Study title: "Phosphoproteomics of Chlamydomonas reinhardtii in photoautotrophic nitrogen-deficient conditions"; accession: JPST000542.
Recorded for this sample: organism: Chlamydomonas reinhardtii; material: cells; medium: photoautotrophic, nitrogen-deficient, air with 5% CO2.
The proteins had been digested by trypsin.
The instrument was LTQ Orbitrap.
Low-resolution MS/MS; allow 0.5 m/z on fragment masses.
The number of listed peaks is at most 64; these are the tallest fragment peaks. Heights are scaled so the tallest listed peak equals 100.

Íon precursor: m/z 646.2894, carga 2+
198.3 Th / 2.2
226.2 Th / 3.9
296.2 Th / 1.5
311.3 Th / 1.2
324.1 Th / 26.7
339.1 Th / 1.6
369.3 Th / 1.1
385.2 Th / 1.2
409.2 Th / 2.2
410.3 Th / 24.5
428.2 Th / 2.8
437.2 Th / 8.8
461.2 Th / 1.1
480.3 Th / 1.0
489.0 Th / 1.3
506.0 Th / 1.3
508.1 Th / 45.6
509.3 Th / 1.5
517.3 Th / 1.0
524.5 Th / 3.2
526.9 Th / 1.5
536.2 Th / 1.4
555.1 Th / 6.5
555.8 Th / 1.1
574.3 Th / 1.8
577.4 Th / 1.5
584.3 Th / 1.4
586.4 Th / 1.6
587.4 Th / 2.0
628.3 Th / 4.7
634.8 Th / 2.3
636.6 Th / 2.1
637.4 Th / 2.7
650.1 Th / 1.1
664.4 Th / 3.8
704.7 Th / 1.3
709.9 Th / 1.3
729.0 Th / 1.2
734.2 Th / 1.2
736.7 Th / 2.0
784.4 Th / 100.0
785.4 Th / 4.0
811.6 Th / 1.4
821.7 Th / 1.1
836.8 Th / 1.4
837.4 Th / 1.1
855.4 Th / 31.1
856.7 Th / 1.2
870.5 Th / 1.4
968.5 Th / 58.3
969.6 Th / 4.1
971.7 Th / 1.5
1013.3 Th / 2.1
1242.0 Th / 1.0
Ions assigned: y_6 784.4, y_7 +A 855.4, y_7²⁺ 428.2, y_8 +L 968.5, b_3 +S[+79.9663]GV 324.1, b_5 +LA 508.1, b_3-H3PO4 226.2, b_5-H3PO4 410.3, a_4 409.2, b_4 or y_3 437.2, precursor-H2O²⁺ 637.4, y_6+i 785.4, y_8+i 969.6
Likeliest peptide: S[+79.9663]GVLAPYSFDR (99%)
Chemical formula: C55H83N14O20P; Calculated monoisotopic mass: 1290.5646 Da; Precursor mass error: -0.2 ppm; Neutral mass: 1290.564 Da